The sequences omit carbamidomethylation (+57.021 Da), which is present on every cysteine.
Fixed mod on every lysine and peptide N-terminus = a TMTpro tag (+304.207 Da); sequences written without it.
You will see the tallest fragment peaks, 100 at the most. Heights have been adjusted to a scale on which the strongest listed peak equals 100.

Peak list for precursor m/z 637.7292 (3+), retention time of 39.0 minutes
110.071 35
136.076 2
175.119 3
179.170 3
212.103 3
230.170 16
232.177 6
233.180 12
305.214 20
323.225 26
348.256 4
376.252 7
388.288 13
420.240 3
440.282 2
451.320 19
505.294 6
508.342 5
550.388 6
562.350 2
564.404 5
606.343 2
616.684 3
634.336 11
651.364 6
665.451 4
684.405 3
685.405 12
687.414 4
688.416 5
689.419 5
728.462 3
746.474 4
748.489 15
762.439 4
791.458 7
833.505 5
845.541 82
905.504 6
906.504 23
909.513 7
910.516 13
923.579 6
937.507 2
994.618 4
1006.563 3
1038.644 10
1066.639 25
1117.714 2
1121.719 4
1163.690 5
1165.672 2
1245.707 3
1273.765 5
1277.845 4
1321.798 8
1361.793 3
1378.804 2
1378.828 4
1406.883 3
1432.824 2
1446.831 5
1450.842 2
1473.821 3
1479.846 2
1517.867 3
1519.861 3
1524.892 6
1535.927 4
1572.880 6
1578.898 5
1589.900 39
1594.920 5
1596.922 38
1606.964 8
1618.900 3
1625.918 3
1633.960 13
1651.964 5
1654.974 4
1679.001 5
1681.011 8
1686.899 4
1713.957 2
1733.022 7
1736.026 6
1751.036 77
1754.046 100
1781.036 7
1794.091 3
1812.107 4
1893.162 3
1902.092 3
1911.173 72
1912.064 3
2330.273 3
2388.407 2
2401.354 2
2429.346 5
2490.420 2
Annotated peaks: y2 (550.388), y4 (748.489), y5 (845.541), y6 (1277.845), y7 (1406.883), y8 (1535.927), b1 (376.252), b2 (505.294), b3 (634.336), b4 (1066.639), b5 (1163.690), b7 (1361.793), b8 (1794.091), a1 (348.256), a3 (606.343), a4 (1038.644), p (1911.173), tag ion (305.214)
Ranked matches:
1. AEEKPPTKV - 99%
Mods: only the fixed ones; Chemical formula: C68[13C]21H150N14[15N]6O24; Theoretical neutral mass: 1910.1658 Da; Precursor error: -0.0 ppm; Intensity explained: 28%; Bonds covered: 7 of 8; Protein match: Sodium channel regulatory subunit beta-4 (Scn4b, Q7M730); Location: 220-228; Taxon: Rattus norvegicus; Measured neutral mass: 1910.166 Da; Order not shown by the fragments: P6-T7

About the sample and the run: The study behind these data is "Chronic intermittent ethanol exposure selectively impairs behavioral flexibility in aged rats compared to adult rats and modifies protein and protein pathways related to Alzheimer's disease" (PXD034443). Organism of origin: Rattus norvegicus. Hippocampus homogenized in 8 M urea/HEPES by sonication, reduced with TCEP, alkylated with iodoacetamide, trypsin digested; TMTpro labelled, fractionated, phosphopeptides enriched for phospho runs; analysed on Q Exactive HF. The digesting enzyme was trypsin. Instrument for these spectra: Q Exactive HF.